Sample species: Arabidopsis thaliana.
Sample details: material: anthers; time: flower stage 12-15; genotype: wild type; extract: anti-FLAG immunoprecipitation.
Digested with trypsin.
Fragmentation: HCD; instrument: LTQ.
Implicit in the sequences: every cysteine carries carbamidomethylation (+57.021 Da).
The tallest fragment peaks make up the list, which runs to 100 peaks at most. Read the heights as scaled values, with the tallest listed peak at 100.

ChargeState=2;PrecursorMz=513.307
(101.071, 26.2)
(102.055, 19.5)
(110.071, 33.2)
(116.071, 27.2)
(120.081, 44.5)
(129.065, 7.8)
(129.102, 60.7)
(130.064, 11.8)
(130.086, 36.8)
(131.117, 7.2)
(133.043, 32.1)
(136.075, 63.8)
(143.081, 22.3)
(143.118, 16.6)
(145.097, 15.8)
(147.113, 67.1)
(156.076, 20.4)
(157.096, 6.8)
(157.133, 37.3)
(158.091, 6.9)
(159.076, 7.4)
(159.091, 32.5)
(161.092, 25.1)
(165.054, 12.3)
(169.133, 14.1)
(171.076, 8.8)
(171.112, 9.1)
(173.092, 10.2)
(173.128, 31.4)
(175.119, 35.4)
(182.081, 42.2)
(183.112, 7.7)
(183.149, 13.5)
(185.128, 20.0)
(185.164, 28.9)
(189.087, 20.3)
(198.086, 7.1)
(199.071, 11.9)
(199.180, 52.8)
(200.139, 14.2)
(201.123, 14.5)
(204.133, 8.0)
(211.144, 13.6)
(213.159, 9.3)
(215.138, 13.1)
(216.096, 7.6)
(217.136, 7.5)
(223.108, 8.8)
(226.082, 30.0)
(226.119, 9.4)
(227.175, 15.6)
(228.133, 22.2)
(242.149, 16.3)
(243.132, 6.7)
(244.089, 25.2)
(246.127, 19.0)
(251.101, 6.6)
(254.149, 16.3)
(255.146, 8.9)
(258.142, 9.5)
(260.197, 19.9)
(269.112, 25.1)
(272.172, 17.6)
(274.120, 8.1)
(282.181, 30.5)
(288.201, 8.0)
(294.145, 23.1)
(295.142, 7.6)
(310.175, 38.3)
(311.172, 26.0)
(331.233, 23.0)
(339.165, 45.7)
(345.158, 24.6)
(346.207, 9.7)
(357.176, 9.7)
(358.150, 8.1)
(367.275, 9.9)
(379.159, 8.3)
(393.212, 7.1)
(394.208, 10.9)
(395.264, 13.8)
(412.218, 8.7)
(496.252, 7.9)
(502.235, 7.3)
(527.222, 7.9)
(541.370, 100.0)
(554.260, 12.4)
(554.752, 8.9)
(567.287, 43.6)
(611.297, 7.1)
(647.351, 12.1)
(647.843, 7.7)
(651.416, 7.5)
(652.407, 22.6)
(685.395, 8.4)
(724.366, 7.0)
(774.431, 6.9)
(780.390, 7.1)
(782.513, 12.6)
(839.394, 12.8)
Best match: ENLQPLALK - 0.90
Molecular formula: C46H80N12O14
Calculated mass: 1024.5917 Da
Share of listed intensity explained: 29%
Precursor neutral mass: 1024.599 Da
Stretches of unproven order: E1-N2, P5-L6
Marked peaks: 541.37: y5, 147.11: y1, 129.10: y1-H2O, 339.17: b3-H2O, 130.09: y1-NH3, 282.18: internal-PLA, 226.08: b2-H2O, 101.07: immonium Q, 244.09: b2, 331.23: y3, 652.41: y6-NH3, 260.20: y2, 102.06: a1, 395.26: internal-PLAL, 782.51: y7, 357.18: b3, 216.10: a2